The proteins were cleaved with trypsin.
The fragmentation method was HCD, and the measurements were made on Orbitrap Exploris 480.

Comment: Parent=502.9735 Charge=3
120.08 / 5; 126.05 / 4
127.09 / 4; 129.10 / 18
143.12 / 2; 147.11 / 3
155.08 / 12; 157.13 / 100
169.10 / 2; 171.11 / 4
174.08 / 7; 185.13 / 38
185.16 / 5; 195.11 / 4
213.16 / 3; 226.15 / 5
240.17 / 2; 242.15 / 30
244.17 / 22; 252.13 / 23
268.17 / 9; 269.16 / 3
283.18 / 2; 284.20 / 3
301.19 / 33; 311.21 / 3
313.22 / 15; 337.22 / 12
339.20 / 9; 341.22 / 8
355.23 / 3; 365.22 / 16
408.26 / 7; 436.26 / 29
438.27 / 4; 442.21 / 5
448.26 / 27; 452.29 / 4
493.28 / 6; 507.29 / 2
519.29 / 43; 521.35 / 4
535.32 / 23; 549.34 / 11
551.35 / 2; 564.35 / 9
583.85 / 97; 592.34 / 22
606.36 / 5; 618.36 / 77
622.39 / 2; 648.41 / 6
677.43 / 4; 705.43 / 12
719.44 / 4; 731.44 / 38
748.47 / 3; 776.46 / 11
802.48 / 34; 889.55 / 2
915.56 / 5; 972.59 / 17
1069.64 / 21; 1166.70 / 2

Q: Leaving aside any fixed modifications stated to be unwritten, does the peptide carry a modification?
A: Nope.

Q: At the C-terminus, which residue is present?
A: Lysine (K)

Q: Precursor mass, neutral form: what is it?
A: By the relation M = (m/z − 1.00728) × 3, M is 1505.899 Da.

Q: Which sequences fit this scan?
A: AIGVPPGLAIVAFGPK [0.99]

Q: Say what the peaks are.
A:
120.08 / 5 imm F; 126.05 / 4 ?
127.09 / 4 PG-CO internal; 129.10 / 18 y1-H2O
143.12 / 2 IG-CO internal; 147.11 / 3 y1
155.08 / 12 PG internal; 157.13 / 100 a2
169.10 / 2 ?; 171.11 / 4 IG internal
174.08 / 7 ?; 185.13 / 38 b2
185.16 / 5 IV-CO internal; 195.11 / 4 PP internal
213.16 / 3 IV internal; 226.15 / 5 y2-H2O
240.17 / 2 ?; 242.15 / 30 b3
244.17 / 22 y2; 252.13 / 23 PPG internal
268.17 / 9 PGL internal; 269.16 / 3 ?
283.18 / 2 y3-H2O; 284.20 / 3 AIV internal
301.19 / 33 y3; 311.21 / 3 ?
313.22 / 15 a4; 337.22 / 12 ?
339.20 / 9 PGLA internal; 341.22 / 8 b4
355.23 / 3 GLAI internal; 365.22 / 16 PPGL internal
408.26 / 7 ?; 436.26 / 29 PPGLA internal
438.27 / 4 b5; 442.21 / 5 ?
448.26 / 27 y4; 452.29 / 4 PGLAI internal
493.28 / 6 ?; 507.29 / 2 ?
519.29 / 43 y5; 521.35 / 4 ?
535.32 / 23 b6; 549.34 / 11 PPGLAI internal
551.35 / 2 PGLAIV internal; 564.35 / 9 a7
583.85 / 97 y12²⁺; 592.34 / 22 b7
606.36 / 5 ?; 618.36 / 77 y6
622.39 / 2 ?; 648.41 / 6 ?
677.43 / 4 a8; 705.43 / 12 b8
719.44 / 4 ?; 731.44 / 38 y7
748.47 / 3 a9; 776.46 / 11 b9
802.48 / 34 y8; 889.55 / 2 b10
915.56 / 5 y9; 972.59 / 17 y10
1069.64 / 21 y11; 1166.70 / 2 y12

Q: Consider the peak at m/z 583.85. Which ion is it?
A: m/z 583.85 is identified as y12²⁺, representing the last 12 residues (PPGLAIVAFGPK), charge 2+.

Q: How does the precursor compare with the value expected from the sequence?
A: Calculated m/z: 502.9729; error: +1.1 ppm.

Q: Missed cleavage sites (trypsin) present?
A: It has none.